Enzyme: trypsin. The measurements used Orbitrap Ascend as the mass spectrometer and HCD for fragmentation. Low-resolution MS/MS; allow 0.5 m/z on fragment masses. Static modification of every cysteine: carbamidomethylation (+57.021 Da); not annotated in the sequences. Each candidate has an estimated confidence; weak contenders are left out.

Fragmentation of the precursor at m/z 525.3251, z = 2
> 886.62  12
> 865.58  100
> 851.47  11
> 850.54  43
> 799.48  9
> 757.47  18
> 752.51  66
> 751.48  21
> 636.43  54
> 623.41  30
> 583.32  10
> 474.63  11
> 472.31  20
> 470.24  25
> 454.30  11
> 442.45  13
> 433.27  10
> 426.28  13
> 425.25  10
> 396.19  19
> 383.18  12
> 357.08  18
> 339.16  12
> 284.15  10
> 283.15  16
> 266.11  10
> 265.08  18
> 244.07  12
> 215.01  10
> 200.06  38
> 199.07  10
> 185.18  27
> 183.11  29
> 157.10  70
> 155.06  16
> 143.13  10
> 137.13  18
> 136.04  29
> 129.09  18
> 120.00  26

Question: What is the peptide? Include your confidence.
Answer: AIIENLIQK[+8.0142] [99%]

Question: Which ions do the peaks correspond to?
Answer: [(155.06, "y1"), (157.10, "a2"), (185.18, "b2"), (283.15, "y2"), (396.19, "y3"), (433.27, "y7++"), (623.41, "y5"), (636.43, "b6-H2O"), (752.51, "y6"), (865.58, "y7")]

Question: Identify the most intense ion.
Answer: What appears at m/z 865.58 is y7, namely the last 7 residues (IENLIQK), charge 1+.

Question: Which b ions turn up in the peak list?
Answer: b2.

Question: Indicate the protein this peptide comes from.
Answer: Carboxypeptidase D (CPD, O75976), residues 1078 to 1086.

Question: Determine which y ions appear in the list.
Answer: y1, y2, y3, y5, y6 and y7.